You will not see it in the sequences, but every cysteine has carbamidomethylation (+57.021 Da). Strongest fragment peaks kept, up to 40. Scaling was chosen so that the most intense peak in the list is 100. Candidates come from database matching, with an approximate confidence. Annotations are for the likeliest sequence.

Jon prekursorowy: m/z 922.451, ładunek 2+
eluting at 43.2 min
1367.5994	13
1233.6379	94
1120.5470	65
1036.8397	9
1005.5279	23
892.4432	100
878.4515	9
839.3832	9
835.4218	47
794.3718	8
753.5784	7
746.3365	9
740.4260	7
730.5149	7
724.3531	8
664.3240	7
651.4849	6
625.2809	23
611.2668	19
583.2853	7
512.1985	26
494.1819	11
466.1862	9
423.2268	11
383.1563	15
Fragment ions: b4 = 383.16 | y3 = 423.23 | b5 = 512.20 | b6 = 611.27 | y5 = 625.28 | b7 = 724.35 | y7 = 835.42 | b8 = 839.38 | y8 = 892.44 | y9 = 1005.53 | y10 = 1120.55 | y11 = 1233.64
Hits:
1) N(-17.03)GVEEVLDLGPLSDFEK: 70%
Precursor neutral mass: 1842.887 Da

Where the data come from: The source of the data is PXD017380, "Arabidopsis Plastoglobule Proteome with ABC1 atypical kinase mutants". The sample was prepared from Arabidopsis thaliana. Sample conditions: strain: Col-0; time: 2.5 weeks growth; medium: soil, 16 hour photoperiod. The proteins were cleaved with trypsin. What were the spectra measured on? Q Exactive.